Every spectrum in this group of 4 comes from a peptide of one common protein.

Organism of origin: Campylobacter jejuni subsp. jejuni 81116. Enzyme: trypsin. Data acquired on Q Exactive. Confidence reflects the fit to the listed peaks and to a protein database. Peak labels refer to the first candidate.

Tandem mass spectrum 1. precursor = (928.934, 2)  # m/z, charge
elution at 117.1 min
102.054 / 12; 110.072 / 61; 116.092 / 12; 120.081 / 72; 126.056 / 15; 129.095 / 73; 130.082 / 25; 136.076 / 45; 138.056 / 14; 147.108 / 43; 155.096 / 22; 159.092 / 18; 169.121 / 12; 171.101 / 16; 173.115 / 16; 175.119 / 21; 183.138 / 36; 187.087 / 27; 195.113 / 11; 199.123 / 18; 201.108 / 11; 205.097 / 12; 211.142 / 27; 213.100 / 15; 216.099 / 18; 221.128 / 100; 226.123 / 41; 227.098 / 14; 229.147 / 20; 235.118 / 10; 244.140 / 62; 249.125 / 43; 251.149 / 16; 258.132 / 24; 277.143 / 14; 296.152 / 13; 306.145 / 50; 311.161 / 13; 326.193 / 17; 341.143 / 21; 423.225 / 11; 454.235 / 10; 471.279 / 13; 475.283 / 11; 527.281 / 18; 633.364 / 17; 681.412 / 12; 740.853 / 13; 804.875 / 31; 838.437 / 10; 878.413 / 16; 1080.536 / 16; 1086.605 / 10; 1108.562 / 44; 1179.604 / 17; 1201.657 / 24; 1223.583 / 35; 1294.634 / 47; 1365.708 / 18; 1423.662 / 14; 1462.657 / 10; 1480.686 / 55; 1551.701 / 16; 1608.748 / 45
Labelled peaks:
y3 +FEK 423.225
y5 +PL 633.364
y9 1108.562
y10 +D 1223.583
y11 +A 1294.634
y12 +E 1423.662
y13 +G 1480.686
y13++ 740.853
y14 +A 1551.701
y15 +G 1608.748
y15++ 804.875
y16++ +F 878.413
b2 +TF 249.125
b3 +G 306.145
y8-H2O++ 471.279
y13-H2O 1462.657
a2 221.128
Imm-E 102.054
Imm-F 120.081
Sequence: TFGAGEADC[Methylthio]GLRPLFEK [99%]

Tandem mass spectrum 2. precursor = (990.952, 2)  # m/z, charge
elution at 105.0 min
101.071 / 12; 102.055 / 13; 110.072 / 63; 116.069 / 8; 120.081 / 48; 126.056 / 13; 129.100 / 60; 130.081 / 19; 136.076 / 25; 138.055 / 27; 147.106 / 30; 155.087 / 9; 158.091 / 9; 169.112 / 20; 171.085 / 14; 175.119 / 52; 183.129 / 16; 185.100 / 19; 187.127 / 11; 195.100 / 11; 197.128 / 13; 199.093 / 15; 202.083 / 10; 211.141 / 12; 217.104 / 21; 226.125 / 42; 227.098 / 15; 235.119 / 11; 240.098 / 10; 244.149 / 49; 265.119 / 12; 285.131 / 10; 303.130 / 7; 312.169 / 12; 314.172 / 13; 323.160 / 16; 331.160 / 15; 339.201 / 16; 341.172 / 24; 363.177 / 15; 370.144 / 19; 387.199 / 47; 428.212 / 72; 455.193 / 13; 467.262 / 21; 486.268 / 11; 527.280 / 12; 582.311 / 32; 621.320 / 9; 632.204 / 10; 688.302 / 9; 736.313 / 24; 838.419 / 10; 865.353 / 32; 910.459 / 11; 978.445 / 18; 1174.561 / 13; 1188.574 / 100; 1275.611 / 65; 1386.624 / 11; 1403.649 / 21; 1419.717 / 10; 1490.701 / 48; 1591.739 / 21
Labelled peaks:
y1 +R 175.119
y3 +PD 387.199
y4 +V 486.268
y6 +TC[Methylthio] 736.313
y7 +E 865.353
y8 +L 978.445
y10 +PL 1188.574
y11 +S 1275.611
y13 +SQ 1490.701
y14 +T 1591.739
b3 +SGG 202.083
y1-NH3 158.091
int(SQS) 303.130
Imm-Q 101.071
Imm-E 102.055
Sequence: SGGSTTSQSPLLETC[Methylthio]VPDR [99%]

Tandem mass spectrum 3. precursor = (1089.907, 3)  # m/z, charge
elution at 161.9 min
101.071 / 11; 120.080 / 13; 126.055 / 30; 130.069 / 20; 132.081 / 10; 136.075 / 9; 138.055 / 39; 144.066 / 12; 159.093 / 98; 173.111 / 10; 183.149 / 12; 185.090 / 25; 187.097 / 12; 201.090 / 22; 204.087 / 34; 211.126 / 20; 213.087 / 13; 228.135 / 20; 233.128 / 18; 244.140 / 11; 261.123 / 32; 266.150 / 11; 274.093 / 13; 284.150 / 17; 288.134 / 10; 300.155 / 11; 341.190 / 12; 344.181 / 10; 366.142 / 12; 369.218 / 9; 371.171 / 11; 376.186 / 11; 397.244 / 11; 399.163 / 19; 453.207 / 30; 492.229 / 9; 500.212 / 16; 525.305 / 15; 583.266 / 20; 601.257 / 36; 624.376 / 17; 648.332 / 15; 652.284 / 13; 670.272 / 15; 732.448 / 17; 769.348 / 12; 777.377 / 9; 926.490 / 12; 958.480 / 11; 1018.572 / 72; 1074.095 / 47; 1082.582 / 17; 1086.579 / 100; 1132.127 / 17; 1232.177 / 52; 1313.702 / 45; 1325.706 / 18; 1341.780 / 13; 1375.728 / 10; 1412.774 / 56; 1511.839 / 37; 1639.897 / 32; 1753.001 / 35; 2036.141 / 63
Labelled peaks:
y4 492.229
y5 +R 648.332
y6 +E 777.377
y9 +PLV 1086.579
y11 +NL 1313.702
y12 +V 1412.774
y13 +V 1511.839
y14 +Q 1639.897
y15 +L 1753.001
y18 +PSV 2036.141
y18++ 1018.572
y20++ +VQ 1132.127
y22++ +AE 1232.177
y19-NH3++ 1074.095
b2-H2O 213.087
b3-H2O 399.163
b4-H2O 500.212
b5-H2O 601.257
int(PS) 185.090
int(VQ) 228.135
int(TW) 288.134
int(VAE) 300.155
int(PSVL) 397.244
int(PSVLQ) 525.305
Imm-Q 101.071
Imm-W 159.093
Sequence: ETWTTSVAEVQPSVLQVVNLPLVERPVC[Methylthio]K [99%]

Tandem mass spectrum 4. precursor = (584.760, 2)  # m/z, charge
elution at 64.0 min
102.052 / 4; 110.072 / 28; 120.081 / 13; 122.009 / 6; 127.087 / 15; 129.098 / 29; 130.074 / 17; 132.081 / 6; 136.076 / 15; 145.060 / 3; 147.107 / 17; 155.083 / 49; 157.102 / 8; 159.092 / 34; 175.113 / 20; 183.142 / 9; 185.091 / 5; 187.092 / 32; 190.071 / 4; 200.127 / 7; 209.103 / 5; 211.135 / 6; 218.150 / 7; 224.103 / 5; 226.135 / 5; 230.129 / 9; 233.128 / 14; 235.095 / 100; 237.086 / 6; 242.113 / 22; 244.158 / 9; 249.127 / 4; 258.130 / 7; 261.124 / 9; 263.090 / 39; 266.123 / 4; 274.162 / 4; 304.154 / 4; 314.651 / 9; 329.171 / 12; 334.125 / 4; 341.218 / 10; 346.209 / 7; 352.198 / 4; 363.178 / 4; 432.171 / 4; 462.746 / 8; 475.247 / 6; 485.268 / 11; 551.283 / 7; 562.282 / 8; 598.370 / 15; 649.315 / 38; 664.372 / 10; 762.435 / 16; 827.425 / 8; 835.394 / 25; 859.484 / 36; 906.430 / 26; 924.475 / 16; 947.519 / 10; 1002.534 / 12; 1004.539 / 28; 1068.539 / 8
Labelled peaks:
y2 +AK 218.150
y3 +Q 346.209
y4 +E 475.247
y5 +S 562.282
y6 +S 649.315
y7 +W 835.394
y8 +A 906.430
b2 +C[Methylthio]L 263.090
b3 +A 334.125
a1 122.009
a2 235.095
int(SSEQ) 432.171
Imm-W 159.092
Sequence: C[Methylthio]LAWSSEQAK [99%]

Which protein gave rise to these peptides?
Prothrombin (F2, P00735, Bos taurus).

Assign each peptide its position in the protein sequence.
SGGSTTSQSPLLETCVPDR (200-218), CLAWSSEQAK (235-244), TFGAGEADCGLRPLFEK (331-347), ETWTTSVAEVQPSVLQVVNLPLVERPVCK (512-540).

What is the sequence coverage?
That is 75 of 625 residues, so 12%.